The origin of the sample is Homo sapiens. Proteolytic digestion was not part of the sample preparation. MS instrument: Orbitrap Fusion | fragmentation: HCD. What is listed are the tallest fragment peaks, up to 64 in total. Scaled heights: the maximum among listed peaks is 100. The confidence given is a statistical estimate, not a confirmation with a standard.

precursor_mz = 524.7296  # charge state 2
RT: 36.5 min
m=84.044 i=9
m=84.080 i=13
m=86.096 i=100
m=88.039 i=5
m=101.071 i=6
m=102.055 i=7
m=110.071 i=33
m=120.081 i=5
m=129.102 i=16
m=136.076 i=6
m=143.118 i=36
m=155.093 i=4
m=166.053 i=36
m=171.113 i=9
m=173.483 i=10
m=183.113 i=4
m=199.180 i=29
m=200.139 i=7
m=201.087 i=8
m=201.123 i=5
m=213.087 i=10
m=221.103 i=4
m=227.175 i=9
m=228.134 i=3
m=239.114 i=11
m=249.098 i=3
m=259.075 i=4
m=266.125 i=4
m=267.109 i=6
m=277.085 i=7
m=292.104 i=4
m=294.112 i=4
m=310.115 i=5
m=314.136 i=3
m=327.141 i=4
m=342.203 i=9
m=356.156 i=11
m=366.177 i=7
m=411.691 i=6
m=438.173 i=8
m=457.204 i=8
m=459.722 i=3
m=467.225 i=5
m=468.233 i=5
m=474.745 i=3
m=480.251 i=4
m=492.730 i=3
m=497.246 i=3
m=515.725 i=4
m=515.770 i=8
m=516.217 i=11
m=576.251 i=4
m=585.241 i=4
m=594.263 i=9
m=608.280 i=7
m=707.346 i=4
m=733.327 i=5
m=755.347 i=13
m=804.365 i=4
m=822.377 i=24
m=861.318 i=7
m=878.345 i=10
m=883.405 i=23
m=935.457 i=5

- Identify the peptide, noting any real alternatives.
  GLGDHQFQM[+15.9949] (confident, 99%)

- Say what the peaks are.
  immonium L/I: 86.096
a2+: 143.118
y1+: 166.053
immonium H: 110.071
b8+: 883.405
b7+: 755.347
prec-NH3++: 516.217
y7+: 878.345
b2+: 171.113
immonium Q-NH3: 84.044
internal GDHQ: 438.173
y7-NH3+: 861.318
a3+: 200.139
y1-CH4SO+: 102.055
y2-NH3+: 277.085
b6+: 608.280
immonium Q: 101.071
immonium D: 88.039
immonium F: 120.081
internal GDH: 310.115
y2+: 294.112
internal HQ: 266.125
prec-H2O++: 515.725
prec-CH4SO++: 492.730
b3+: 228.134
Probably co-isolated: LLDIHTHEA [z=2] - b2+ 227.175, b3+ 342.203, y3+ 356.156, y4+ 457.204, y5+ 594.263, y6+ 707.346, y7+ 822.377, y8+ 935.457